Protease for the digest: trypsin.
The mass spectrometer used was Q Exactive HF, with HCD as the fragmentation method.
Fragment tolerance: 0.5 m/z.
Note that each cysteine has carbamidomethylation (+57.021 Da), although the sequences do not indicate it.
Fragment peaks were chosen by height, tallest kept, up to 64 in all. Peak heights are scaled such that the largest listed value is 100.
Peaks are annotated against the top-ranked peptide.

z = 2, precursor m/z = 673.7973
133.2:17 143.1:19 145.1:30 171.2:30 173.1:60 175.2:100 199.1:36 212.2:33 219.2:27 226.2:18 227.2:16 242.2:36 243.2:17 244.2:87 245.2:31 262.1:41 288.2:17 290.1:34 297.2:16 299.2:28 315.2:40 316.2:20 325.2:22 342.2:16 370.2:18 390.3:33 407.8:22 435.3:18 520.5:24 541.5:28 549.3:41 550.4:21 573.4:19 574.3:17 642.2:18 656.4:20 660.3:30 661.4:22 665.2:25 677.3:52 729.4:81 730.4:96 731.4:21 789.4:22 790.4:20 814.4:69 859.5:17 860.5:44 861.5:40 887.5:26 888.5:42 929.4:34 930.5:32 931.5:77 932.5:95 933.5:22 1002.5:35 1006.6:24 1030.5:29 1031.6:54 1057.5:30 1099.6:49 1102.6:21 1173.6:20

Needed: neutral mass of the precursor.
Subtract 1.00728 from the m/z and multiply the result by 2: 1345.580 Da.

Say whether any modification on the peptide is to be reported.
No, none to report.

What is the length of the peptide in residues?
10 residues long.

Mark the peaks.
{"175.2": "y1 +R", "288.2": "y2 +L", "435.3": "y3 +F", "549.3": "y4 +N", "677.3": "y5 +Q", "814.4": "y6 +H", "407.8": "y6++", "929.4": "y7 +D", "1057.5": "y8 +Q", "290.1": "b2 +CE", "660.3": "y5-NH3", "262.1": "a2", "390.3": "a3", "642.2": "a5"}

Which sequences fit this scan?
CEQDHQNFLR (prob. 0.99)

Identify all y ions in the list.
y1, y2, y3, y4, y5, y6, y7 and y8.

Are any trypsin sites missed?
None.

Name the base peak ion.
mz=175.2; ion=y1; description=the last residue (R), charge 1+

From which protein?
Heat shock protein 105 kDa (HSPH1, Q92598), residues 658 to 667.